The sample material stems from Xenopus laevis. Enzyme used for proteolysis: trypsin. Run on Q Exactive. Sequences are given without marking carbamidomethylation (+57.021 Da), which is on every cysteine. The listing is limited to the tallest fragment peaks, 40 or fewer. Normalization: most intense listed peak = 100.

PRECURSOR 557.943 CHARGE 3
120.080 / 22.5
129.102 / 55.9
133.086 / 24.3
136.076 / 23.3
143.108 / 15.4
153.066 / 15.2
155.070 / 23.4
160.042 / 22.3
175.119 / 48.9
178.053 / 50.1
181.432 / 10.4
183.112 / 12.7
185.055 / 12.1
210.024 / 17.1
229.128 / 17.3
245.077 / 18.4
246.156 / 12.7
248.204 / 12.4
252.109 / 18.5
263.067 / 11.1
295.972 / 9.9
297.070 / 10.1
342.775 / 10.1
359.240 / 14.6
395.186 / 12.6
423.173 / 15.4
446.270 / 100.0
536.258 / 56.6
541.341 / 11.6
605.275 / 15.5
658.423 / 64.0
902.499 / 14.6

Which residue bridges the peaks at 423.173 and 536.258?
The gap amounts to 113.085; the matching residue is leucine or isoleucine (L/I) at residue mass 113.084.

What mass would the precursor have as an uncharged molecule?
The expression (m/z − 1.00728) × 3 evaluates to 1670.807 Da.

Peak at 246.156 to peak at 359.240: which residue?
gap=113.084; residue=leucine or isoleucine (L/I); residue mass=113.084

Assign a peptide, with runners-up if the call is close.
1) HNGNISM[Oxidation]DEVISIAR: confident

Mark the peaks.
- 155.070: b3²⁺
- 175.119: y1
- 229.128: y2-NH3
- 245.077: int(DE)
- 246.156: y2
- 252.109: b2
- 359.240: y3
- 423.173: b4
- 446.270: y4
- 536.258: b5
- 541.341: y5-H2O
- 605.275: b6-H2O
- 658.423: y6
- 902.499: y8

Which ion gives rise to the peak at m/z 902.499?
You are looking at y8 at m/z 902.499, which corresponds to the last 8 residues (DEVISIAR), charge 1+.

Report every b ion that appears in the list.
b2, b3, b4 and b5.

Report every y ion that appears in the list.
y1, y2, y3, y4, y6 and y8.